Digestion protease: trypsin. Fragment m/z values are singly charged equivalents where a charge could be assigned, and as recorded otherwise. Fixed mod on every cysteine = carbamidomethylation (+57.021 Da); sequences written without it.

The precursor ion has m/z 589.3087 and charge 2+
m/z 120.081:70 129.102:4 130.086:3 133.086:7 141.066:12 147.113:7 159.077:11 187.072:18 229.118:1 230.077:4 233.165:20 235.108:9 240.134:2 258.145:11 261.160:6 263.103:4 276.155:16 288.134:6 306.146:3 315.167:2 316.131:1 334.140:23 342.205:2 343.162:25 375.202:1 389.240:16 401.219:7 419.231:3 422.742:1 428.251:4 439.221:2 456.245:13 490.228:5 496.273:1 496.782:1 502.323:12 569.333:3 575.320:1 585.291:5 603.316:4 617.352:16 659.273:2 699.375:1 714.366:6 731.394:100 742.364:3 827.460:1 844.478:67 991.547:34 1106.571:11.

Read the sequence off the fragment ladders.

The precursor is at m/z 589.3087, its charge is 2+, and its neutral mass is 1176.603 Da.

The y ladder begins at 19.018 (water plus a proton) and is read from the C-terminus:
y1 147.113: +128.095 = K
y2 276.155: +129.042 = E
y3 389.240: +113.085 = L/I
y4 502.323: +113.083 = L/I
y5 617.352: +115.029 = D
y6 731.394: +114.042 = N
y7 844.478: +113.084 = L/I
y8 991.547: +147.069 = F
y9 1106.571: +115.024 = D
The last y ion falls 71.04 short of MH+, which corresponds to A

Here is the b series, read from the N-terminus and starting from a proton (1.007):
b(n) 187.072: +186.065 = perhaps W, or A + D, or E + G (order unknown)
b(n) 334.140: +147.068 = F

With a calculated mass of 1176.603 Da, ADFLNDLIEK is the matched peptide. Note that the steps do not separate L from I.

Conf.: 99%
Explained peaks: 731.39 (y6); 120.08 (immonium F); 844.48 (y7); 991.55 (y8); 343.16 (LND internal); 334.14 (b3); 233.17 (FL-CO internal); 187.07 (b2); 617.35 (y5); 389.24 (y3); 276.16 (y2); 456.25 (LNDL internal); 502.32 (y4); 159.08 (a2); 258.15 (y2-H2O); 1106.57 (y9); 235.11 (DF-CO internal); 147.11 (y1); 714.37 (y6-NH3); 261.16 (FL internal); 490.23 (DFLN internal); 263.10 (DF internal); 230.08 (ND internal); 129.10 (y1-H2O); 130.09 (y1-NH3); 306.15 (a3); 659.27 (b6-NH3); 342.21 (DLI internal); 422.74 (y7^2+); 375.20 (FLN internal); 316.13 (b3-H2O); 229.12 (DL internal); 827.46 (y7-NH3); 496.27 (y8^2+)